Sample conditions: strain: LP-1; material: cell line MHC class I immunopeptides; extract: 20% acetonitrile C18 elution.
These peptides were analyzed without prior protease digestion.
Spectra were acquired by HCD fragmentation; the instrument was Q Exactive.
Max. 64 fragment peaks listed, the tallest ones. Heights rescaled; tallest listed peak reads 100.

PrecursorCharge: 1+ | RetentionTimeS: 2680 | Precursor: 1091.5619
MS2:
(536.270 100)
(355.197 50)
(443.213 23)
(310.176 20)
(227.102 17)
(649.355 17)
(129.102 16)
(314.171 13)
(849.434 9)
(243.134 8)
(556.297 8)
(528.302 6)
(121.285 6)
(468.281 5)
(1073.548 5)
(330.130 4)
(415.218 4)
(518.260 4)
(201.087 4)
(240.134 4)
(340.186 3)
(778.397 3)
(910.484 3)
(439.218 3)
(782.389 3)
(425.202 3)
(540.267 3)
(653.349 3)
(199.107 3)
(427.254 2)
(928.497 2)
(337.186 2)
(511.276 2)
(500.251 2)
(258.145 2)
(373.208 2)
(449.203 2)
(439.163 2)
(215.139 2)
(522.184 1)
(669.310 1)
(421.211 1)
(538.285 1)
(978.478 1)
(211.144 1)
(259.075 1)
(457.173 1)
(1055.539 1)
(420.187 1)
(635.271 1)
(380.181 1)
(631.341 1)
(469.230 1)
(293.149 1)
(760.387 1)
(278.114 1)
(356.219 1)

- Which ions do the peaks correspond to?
  * 199.107 = internal-PE-CO
* 201.087 = internal-EA
* 211.144 = internal-LP
* 215.139 = a2
* 227.102 = internal-PE
* 240.134 = internal-EK-H2O
* 243.134 = b2
* 258.145 = internal-EK
* 310.176 = y2
* 314.171 = b3
* 330.130 = internal-EAE
* 337.186 = internal-PEK-H2O
* 340.186 = internal-ELP
* 355.197 = internal-PEK
* 415.218 = a4
* 421.211 = y3-H2O
* 425.202 = b4-H2O
* 439.218 = y3
* 443.213 = b4
* 468.281 = internal-LPEK
* 469.230 = internal-ELPE
* 518.260 = y4-H2O
* 528.302 = a5
* 536.270 = y4
* 538.285 = b5-H2O
* 556.297 = b5
* 631.341 = y5-H2O
* 649.355 = y5
* 653.349 = b6
* 760.387 = y6-H2O
* 778.397 = y6
* 782.389 = b7
* 849.434 = y7
* 910.484 = b8
* 978.478 = y8
* 1073.548 = p-H2O

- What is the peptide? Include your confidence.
  LEAELPEKY
Confidence: almost certain

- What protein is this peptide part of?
  Plakophilin-2 (PKP2, Q99959), residues 618 to 626.

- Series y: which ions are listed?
  y2, y3, y4, y5, y6, y7 and y8.

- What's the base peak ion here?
  The peak at m/z 536.270 belongs to y4, i.e. the last 4 residues (PEKY), charge 1+.

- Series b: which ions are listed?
  b2, b3, b4, b5, b6, b7 and b8.